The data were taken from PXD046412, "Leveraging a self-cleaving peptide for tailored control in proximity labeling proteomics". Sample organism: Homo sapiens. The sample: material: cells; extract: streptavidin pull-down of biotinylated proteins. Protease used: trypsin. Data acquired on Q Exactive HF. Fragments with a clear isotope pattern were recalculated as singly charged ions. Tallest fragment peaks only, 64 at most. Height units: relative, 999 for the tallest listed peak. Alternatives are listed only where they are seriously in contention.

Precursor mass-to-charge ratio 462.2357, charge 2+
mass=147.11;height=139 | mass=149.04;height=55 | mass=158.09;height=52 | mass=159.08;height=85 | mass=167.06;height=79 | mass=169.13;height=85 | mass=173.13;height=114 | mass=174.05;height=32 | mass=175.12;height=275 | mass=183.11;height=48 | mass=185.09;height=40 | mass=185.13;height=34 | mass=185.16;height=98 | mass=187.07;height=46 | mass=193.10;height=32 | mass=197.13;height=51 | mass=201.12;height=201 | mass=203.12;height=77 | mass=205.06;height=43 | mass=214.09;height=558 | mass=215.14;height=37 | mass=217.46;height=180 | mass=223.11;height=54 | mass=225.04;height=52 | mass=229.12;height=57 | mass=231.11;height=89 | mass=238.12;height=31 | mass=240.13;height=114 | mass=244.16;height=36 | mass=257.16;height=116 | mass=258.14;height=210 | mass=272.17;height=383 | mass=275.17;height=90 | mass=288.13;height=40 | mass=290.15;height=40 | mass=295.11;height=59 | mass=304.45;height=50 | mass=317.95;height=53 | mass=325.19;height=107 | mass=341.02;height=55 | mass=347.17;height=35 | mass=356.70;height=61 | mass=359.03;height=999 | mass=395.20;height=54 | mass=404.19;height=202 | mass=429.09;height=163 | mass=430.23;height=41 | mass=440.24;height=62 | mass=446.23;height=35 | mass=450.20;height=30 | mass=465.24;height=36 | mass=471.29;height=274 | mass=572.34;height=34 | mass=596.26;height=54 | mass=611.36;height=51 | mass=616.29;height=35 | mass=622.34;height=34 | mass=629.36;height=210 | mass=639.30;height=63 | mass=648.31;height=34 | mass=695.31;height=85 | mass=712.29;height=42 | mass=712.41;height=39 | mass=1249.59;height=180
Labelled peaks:
y1	147.11
y2	275.17
y4	471.29
y5	572.34
y6	629.36
b2	295.11
y2-H2O	257.16
y2-NH3	258.14
b2-CH4SO	231.11
b3-CH4SO	288.13
p-CH4SO^2	430.23
Likeliest peptide: FM(+15.99)GTPVQK [firm, 99%]
Modified residues: oxidation on M2
Chemical formula: C41H66N10O12S
Error: -1.5 ppm
Bond coverage: 5 of 7
Protein: Proliferation marker protein Ki-67 (MKI67, P46013)
Observed mass: 922.457 Da
Peptide ends: one end was not made by the enzyme